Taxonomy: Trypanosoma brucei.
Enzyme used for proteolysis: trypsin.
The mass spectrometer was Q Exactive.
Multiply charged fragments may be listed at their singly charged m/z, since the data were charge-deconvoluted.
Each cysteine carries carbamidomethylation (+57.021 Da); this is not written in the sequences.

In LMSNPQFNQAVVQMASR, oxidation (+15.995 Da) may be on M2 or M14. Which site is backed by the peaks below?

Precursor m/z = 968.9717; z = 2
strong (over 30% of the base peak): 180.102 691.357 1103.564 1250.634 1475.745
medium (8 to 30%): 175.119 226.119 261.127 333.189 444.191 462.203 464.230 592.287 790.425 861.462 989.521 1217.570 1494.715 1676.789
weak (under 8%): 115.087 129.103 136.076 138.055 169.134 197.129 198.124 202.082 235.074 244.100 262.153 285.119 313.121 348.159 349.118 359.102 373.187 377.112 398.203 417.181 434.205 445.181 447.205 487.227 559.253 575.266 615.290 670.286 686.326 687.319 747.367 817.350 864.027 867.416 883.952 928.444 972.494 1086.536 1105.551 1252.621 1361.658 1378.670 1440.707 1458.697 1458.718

site: M2 | peptide: LM[Oxidation]SNPQFNQAVVQMASR. The ions y6 at 691.357, y10 at 1103.564 and y13 at 1475.745 fit M2 and not M14.

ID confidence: 99%
Marked peaks: y13 = 1475.75 | y6 = 691.36 | y10 = 1103.56 | y11 = 1250.63 | y8 = 861.46 | y5 = 592.29 | b2 = 261.13 | y7 = 790.43 | y9 = 989.52 | y4 = 464.23 | internal-PQ = 226.12 | y3 = 333.19 | b4 = 462.20 | y1 = 175.12 | b4-H2O = 444.19 | y13-NH3 = 1458.72 | y2 = 262.15 | b6-NH3 = 670.29 | internal-NPQF = 487.23 | internal-PQF = 373.19 | a4 = 434.21 | b3 = 348.16 | b6 = 687.32 | b2-CH4SO = 197.13 | internal-M[Oxidation]S = 235.07 | y10-NH3 = 1086.54 | internal-M[Oxidation]SN = 349.12 | internal-PQFNQA = 686.33 | internal-SN = 202.08 | b4-NH3 = 445.18 | b4-CH4SO = 398.20 | y5-NH3 = 575.27 | y9-NH3 = 972.49 | b7-NH3 = 817.35 | internal-PQFNQ = 615.29 | y12-NH3 = 1361.66 | internal-PQ-CO = 198.12 | b5 = 559.25 | y4-NH3 = 447.21